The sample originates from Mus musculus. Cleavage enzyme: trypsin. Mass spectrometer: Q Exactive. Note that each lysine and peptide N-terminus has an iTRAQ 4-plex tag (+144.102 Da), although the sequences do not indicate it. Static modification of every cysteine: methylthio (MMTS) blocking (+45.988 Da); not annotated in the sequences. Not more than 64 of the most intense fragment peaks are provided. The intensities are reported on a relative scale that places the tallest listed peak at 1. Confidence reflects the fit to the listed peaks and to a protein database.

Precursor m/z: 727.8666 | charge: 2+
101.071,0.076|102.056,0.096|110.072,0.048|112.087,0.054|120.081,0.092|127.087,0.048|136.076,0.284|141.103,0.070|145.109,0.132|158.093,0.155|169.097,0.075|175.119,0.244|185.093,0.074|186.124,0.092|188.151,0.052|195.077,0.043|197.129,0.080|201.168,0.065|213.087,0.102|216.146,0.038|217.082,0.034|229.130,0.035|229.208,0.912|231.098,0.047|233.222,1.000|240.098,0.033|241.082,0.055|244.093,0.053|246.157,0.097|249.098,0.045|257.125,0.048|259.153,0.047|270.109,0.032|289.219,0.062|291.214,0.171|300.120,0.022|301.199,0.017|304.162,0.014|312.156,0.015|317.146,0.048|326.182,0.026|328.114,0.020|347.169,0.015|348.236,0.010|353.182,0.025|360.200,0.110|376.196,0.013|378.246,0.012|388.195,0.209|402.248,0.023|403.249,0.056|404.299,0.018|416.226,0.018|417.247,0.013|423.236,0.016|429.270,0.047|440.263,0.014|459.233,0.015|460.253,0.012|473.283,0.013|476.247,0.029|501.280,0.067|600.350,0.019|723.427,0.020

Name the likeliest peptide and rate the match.
GGELVYTDTEAR
Estimated probability: 99%

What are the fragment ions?
Y immonium 136.08
y1 175.12
b3 388.20
y1-17 158.09
cleaved tag 145.11
a3 360.20
y2 246.16
E immonium 102.06
b4 501.28
R-17 immonium 112.09
b2 259.15
y2-17 229.13
y4 476.25
b5 600.35
a4 473.28